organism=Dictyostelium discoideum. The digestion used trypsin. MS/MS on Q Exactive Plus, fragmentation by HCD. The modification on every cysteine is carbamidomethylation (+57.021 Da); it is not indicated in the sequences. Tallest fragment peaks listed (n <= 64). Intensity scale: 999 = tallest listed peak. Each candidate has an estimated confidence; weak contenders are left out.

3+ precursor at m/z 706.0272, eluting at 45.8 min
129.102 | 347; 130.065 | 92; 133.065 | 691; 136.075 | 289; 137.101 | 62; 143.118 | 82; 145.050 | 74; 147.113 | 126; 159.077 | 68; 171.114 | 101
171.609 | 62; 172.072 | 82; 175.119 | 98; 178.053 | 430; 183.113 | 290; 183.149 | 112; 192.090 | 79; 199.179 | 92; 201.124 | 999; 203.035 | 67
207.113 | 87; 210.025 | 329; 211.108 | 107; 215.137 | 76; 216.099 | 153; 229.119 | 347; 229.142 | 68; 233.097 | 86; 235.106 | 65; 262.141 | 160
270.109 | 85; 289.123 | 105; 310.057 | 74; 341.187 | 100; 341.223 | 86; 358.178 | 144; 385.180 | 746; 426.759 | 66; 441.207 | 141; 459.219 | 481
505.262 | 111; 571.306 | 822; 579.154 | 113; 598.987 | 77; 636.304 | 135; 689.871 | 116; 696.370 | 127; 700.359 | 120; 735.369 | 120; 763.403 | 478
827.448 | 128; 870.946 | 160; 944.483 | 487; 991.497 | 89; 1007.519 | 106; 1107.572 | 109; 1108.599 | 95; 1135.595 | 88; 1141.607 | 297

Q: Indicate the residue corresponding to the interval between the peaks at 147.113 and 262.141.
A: The difference is 115.028, which corresponds to aspartate (D), residue mass 115.027.

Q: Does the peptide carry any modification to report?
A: No reportable modification.

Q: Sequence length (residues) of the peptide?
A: 19 residues long.

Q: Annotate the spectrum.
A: {"147.113": "y1", "262.141": "y2", "505.262": "y4", "636.304": "y5", "735.369": "y6", "1107.572": "y10", "689.871": "y13(2+)", "763.403": "y14(2+)", "870.946": "y16(2+)", "944.483": "y17(2+)", "229.119": "b2", "129.102": "y1-H2O", "211.108": "b2-H2O", "358.178": "b3-H2O", "991.497": "b9-H2O", "201.124": "a2", "700.359": "p-NH3(3+)"}

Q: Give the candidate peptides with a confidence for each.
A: EVFSQFGTITSAIVMKDDK
Est. probability: 99%
Could also be: none close

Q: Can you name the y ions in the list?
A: y1, y2, y4, y5, y6, y10, y13, y14, y16 and y17.

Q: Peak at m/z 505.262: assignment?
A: Peak m/z 505.262 -> y4: the last 4 residues (KDDK), charge 1+.

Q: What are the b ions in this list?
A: b2.